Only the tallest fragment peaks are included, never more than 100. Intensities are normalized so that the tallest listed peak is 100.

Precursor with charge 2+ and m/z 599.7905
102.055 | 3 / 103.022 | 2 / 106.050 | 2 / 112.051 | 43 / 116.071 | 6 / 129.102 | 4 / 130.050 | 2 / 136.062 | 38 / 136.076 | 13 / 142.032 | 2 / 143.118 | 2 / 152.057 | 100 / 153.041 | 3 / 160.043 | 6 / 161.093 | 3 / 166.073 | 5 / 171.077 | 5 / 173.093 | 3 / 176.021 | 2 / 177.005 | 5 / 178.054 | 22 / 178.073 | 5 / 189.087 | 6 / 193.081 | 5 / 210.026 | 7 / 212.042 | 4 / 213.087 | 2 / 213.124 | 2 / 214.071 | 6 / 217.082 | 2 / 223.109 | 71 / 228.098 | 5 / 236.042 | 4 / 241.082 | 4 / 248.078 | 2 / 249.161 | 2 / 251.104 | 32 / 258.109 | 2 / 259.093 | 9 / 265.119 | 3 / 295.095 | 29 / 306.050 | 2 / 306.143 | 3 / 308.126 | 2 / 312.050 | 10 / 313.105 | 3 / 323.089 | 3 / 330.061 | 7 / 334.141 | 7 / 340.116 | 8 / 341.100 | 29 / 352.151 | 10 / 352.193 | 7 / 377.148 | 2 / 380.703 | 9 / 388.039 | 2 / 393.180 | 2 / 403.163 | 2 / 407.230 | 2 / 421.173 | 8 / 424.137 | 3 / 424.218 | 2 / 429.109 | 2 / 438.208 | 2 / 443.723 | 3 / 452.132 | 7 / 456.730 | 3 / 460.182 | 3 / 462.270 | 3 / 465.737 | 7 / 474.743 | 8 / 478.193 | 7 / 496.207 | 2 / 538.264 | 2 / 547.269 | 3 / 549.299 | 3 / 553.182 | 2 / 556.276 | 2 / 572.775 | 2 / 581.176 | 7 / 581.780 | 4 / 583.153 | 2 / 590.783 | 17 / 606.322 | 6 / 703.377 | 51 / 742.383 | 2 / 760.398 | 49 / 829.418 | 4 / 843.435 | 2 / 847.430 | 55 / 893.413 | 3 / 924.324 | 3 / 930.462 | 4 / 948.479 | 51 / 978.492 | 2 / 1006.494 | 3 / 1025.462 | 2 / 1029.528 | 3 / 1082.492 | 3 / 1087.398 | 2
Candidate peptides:
1. SYTSGPGSRISS	99%
Modifications: none; Formula: C49H79N15O20; Calculated mass: 1197.5626 Da; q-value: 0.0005; Protein's organism: Homo sapiens; Observed mass: 1197.566 Da; Order taken from the database: none
Peak identities: y_1 = 106.050, immonium Y = 136.076, internal TS-CO = 161.093, internal TS-H2O = 171.077, internal TS = 189.087, y_2 = 193.081, a_2 = 223.109, b_2 = 251.104, internal YT = 265.119, b_3-H2O = 334.141, b_3 = 352.151, y_7++ = 352.193, y_8++ = 380.703, b_4-H2O = 421.173, y_9++ = 424.218, b_9-H2O++ = 438.208, y_4 = 462.270, y_10-H2O++ = 465.737, y_10++ = 474.743, b_5-H2O = 478.193, b_5 = 496.207, b_11-H2O++ = 538.264, b_11++ = 547.269, y_5 = 549.299, y_11++ = 556.276, parent-H2O++ = 590.783, y_6 = 606.322, y_7 = 703.377, y_8-H2O = 742.383, y_8 = 760.398, y_9-H2O = 829.418, y_9 = 847.430, b_9 = 893.413, y_10-H2O = 930.462, y_10 = 948.479, b_10 = 1006.494

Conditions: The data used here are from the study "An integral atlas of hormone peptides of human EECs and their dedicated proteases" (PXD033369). Origin (species): Homo sapiens. Experimental condition: genotype: PCSK2 knockout. Proteins were digested with trypsin. The instrument in this experiment was Orbitrap Exploris 480.